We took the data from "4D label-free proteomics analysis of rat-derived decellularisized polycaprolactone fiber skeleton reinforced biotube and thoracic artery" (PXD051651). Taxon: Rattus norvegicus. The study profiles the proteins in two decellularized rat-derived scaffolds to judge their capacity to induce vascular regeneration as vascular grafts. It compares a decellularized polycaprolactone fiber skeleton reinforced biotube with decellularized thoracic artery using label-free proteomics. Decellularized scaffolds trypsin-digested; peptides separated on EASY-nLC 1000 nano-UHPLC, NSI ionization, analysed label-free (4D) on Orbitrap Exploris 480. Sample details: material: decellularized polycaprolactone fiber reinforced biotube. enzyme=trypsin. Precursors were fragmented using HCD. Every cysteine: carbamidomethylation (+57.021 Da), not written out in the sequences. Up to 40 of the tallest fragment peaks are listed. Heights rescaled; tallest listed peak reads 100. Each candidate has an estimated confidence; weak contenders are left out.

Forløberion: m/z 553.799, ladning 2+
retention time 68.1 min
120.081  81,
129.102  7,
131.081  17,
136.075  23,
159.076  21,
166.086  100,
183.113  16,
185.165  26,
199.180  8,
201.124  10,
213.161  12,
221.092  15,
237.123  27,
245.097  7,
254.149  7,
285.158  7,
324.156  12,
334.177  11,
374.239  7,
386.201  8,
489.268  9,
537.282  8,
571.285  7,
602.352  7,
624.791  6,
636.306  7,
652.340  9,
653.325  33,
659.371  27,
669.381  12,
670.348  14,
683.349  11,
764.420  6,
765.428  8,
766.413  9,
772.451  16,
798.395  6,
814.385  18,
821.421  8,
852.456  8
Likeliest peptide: LGNTQGVISAF - 90%
Modifications: none | Chemical formula: C49H79N13O16 | Bonds covered: 7 of 10 | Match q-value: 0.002 | Observed mass: 1105.583 Da | Cleavage: one end was not made by the enzyme
Ion assignments:
y1+ 166.086
y2+ 237.123
y3+ 324.156
b3+ 285.158
b4+ 386.201
b6+ 571.285
b7+ 670.348
b7-H2O+ 652.340
b7-NH3+ 653.325
b8-H2O+ 765.428
b8-NH3+ 766.413
b9-H2O+ 852.456
internal SA-CO 131.081
internal SA 159.076
internal IS-H2O 183.113
internal VI-CO 185.165
internal IS 201.124
internal VI 213.161
immonium F 120.081